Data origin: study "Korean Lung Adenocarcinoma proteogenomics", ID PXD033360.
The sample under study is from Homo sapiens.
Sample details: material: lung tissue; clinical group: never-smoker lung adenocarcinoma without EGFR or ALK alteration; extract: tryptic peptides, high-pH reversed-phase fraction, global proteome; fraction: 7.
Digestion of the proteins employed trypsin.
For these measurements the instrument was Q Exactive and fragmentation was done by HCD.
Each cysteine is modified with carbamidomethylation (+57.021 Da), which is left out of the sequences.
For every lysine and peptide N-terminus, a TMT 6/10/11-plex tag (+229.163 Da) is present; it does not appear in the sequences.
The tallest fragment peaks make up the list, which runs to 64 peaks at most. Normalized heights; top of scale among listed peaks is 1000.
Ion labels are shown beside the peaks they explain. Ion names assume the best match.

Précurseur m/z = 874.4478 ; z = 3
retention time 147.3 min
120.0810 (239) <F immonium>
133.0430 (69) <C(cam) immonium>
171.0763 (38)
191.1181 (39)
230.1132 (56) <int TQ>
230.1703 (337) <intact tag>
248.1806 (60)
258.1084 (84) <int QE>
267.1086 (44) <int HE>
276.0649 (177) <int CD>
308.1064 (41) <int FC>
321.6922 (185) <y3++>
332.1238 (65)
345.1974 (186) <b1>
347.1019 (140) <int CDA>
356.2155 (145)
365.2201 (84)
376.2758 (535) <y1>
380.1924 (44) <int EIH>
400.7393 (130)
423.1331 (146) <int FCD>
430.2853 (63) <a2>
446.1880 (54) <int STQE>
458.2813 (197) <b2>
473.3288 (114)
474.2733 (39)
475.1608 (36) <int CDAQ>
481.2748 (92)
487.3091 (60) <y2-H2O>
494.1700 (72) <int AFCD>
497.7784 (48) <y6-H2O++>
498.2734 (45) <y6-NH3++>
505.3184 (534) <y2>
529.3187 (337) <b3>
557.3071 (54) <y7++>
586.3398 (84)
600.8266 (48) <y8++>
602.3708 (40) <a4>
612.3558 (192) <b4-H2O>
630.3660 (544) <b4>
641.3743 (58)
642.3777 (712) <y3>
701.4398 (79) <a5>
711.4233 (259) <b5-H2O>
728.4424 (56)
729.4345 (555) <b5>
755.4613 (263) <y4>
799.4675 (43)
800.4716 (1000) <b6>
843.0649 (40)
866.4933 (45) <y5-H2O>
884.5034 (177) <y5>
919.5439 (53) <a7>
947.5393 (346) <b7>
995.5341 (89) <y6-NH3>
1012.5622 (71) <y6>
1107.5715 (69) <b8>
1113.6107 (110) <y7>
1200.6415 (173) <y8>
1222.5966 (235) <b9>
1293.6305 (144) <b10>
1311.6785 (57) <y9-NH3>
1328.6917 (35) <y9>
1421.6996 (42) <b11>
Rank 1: DLATVAFCDAQSTQEIHEK
ID confidence: firm, 99%
Calculated mass: 2620.3209 Da
Precursor mass error: +0.3 ppm
Share of listed intensity explained: 89%
Cleavages seen: 18 of 18
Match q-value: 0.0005
Protein match: C-terminal-binding protein 2 (CTBP2, P56545)
Position in protein: 53-71
Protein's organism: Homo sapiens
Measured neutral mass: 2620.322 Da
Order not fixed by the main ion series: none